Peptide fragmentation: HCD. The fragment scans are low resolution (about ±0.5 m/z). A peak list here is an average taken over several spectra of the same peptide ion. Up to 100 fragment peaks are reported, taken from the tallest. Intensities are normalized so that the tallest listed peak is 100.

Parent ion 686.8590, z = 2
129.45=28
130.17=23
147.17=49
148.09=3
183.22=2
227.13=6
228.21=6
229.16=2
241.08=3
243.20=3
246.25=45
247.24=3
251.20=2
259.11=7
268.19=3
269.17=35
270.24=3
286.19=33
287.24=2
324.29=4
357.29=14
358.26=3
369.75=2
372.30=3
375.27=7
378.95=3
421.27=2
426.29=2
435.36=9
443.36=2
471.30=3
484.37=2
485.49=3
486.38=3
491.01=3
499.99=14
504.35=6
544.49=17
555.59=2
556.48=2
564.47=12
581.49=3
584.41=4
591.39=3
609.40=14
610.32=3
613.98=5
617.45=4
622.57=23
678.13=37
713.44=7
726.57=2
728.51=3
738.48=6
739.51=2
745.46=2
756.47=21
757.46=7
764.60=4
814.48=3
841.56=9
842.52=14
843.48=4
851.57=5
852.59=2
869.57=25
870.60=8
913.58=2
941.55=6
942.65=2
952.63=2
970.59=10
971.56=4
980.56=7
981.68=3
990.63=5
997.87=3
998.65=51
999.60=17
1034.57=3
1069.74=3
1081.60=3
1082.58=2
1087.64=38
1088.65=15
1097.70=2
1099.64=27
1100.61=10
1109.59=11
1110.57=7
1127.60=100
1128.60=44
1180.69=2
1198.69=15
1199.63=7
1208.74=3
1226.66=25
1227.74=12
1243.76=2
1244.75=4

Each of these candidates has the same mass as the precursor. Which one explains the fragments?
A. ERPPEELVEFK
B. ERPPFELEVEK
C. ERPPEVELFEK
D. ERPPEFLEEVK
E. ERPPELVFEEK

Candidate D: ERPPEFLEEVK.

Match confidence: 0.99
Marked peaks:
y1-NH3 130.17
y1 147.17
y2-H2O 228.21
y2 246.25
b2-H2O 268.19
b2-NH3 269.17
b2 286.19
y3-H2O 357.29
y3 375.27
b7++ 435.36
y4-H2O 486.38
b8++ 499.99
y4 504.35
y9++ 544.49
b9++ 564.47
b5-H2O 591.39
b5 609.40
b5 isotope 610.32
y5 617.45
y10++ 622.57
p-H2O++ 678.13
b6-H2O 738.48
b6 756.47
b6 isotope 757.46
a7 841.56
b7-H2O 851.57
b7 869.57
b7 isotope 870.60
a8 970.59
b8-H2O 980.56
b8-H2O isotope 981.68
y8 990.63
b8 998.65
b8 isotope 999.60
y9 1087.64
y9 isotope 1088.65
a9 1099.64
b9-H2O 1109.59
b9 1127.60
b9 isotope 1128.60
a10 1198.69
b10-H2O 1208.74
b10 1226.66
b10 isotope 1227.74
y10 1243.76